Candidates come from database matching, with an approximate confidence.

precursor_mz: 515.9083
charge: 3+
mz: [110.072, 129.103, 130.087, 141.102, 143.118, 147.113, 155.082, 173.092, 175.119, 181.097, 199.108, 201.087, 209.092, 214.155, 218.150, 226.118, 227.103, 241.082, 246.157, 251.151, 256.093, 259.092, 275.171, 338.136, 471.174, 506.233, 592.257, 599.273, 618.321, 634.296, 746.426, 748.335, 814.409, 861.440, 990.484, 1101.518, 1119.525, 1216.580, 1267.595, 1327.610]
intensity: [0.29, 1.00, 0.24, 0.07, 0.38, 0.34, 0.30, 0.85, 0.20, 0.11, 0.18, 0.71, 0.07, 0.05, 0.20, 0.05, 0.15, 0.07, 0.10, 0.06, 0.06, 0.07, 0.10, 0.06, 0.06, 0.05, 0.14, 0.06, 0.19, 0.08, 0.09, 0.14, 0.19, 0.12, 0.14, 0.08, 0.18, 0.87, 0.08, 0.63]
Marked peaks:
m/z 147.113: y1 +K
m/z 218.150: y2 +A
m/z 275.171: y3 +G
m/z 618.321: y7
m/z 861.440: y9 +DK
m/z 990.484: y10 +E
m/z 1119.525: y11 +E
m/z 1216.580: y12 +P
m/z 201.087: b2 +AE
m/z 129.103: y1-H2O
m/z 130.087: y1-NH3
m/z 1101.518: y11-H2O
m/z 1327.610: y13-H2O
m/z 173.092: a2
m/z 199.108: int. EP-CO
m/z 209.092: int. EP-H2O
m/z 227.103: int. EP
m/z 241.082: int. EE-H2O
m/z 259.092: int. EE
m/z 471.174: int. PEED
What it could be:
1. AEEPEEDKTGGQGAK	99%
Chemical formula: C62H100N18O28; Theoretical neutral mass: 1544.6954 Da; Precursor error: +4.9 ppm; Share of listed intensity explained: 71%; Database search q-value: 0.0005; Protein match: Protein Noxp20 (Fam114a1, Q9D281); Protein positions: 425-439; Organism: Mus musculus; Observed mass: 1544.703 Da; Order not shown by the fragments: A1-E2, D7-K8, T9-Q12

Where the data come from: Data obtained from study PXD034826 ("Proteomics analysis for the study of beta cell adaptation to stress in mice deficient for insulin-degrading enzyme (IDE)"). The sample derives from Mus musculus. Conditions of this sample: strain: NOD; material: pancreatic islets. Proteolysis: trypsin. Instrument for these spectra: timsTOF. Peaks come from MaxQuant's processed lists, in which most multiply charged fragments are given as 1+.